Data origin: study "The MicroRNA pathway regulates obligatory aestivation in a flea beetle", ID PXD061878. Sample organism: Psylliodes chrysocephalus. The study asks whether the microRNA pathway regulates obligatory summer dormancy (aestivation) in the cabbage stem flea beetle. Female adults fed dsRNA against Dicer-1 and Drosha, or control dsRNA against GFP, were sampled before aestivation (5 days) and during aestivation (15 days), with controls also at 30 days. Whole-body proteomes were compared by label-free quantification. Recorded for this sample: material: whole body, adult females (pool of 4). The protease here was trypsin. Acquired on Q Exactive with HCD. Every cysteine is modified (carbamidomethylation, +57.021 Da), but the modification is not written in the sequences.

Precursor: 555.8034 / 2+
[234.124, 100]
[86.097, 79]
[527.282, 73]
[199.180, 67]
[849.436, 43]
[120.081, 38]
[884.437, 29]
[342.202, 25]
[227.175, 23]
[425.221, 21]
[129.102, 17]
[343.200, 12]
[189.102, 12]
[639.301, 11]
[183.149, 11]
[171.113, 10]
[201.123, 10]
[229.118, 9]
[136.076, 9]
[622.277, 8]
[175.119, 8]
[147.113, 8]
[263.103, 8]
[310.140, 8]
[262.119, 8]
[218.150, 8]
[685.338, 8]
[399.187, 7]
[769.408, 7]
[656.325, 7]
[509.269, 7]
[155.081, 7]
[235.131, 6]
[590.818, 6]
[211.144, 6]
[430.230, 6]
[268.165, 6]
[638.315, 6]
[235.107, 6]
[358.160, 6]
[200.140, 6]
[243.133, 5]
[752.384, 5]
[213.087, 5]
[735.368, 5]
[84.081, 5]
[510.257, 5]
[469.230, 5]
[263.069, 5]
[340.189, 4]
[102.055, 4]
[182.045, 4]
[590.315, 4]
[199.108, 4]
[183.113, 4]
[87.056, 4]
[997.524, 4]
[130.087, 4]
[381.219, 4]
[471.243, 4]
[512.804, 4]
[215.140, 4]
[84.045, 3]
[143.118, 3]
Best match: LLDLEPPDAK
Match confidence: near certain, 99%
Modifications: none
Precursor mass error: -4.1 ppm
Intensity explained: 55%
Bond coverage: 8 of 9
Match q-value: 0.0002
Organism: Psylliodes chrysocephalus
Precursor neutral mass: 1109.592 Da
Order taken from the database: P7-D8
Fragment annotation:
[234.124, 100] (n/a)
[86.097, 79] (immonium L/I)
[527.282, 73] (y5)
[199.180, 67] (a2)
[849.436, 43] (n/a)
[120.081, 38] (n/a)
[884.437, 29] (y8)
[342.202, 25] (b3)
[227.175, 23] (b2)
[425.221, 21] (n/a)
[129.102, 17] (y1-H2O)
[343.200, 12] (n/a)
[189.102, 12] (n/a)
[639.301, 11] (y6-NH3)
[183.149, 11] (n/a)
[171.113, 10] (n/a)
[201.123, 10] (y2-NH3)
[229.118, 9] (LD internal)
[136.076, 9] (n/a)
[622.277, 8] (n/a)
[175.119, 8] (n/a)
[147.113, 8] (y1)
[263.103, 8] (n/a)
[310.140, 8] (PPD internal)
[262.119, 8] (n/a)
[218.150, 8] (y2)
[685.338, 8] (n/a)
[399.187, 7] (n/a)
[769.408, 7] (y7)
[656.325, 7] (y6)
[509.269, 7] (y5-H2O)
[155.081, 7] (n/a)
[235.131, 6] (n/a)
[590.818, 6] (n/a)
[211.144, 6] (n/a)
[430.230, 6] (y4)
[268.165, 6] (n/a)
[638.315, 6] (y6-H2O)
[235.107, 6] (n/a)
[358.160, 6] (DLE internal)
[200.140, 6] (y2-H2O)
[243.133, 5] (LE internal)
[752.384, 5] (y7-NH3)
[213.087, 5] (PD internal)
[735.368, 5] (n/a)
[84.081, 5] (immonium K-NH3)
[510.257, 5] (y5-NH3)
[469.230, 5] (n/a)
[263.069, 5] (n/a)
[340.189, 4] (LEP internal)
[102.055, 4] (immonium E)
[182.045, 4] (n/a)
[590.315, 4] (n/a)
[199.108, 4] (n/a)
[183.113, 4] (n/a)
[87.056, 4] (n/a)
[997.524, 4] (y9)
[130.087, 4] (y1-NH3)
[381.219, 4] (n/a)
[471.243, 4] (LDLE internal)
[512.804, 4] (n/a)
[215.140, 4] (LE-CO internal)
[84.045, 3] (immonium E-H2O)
[143.118, 3] (n/a)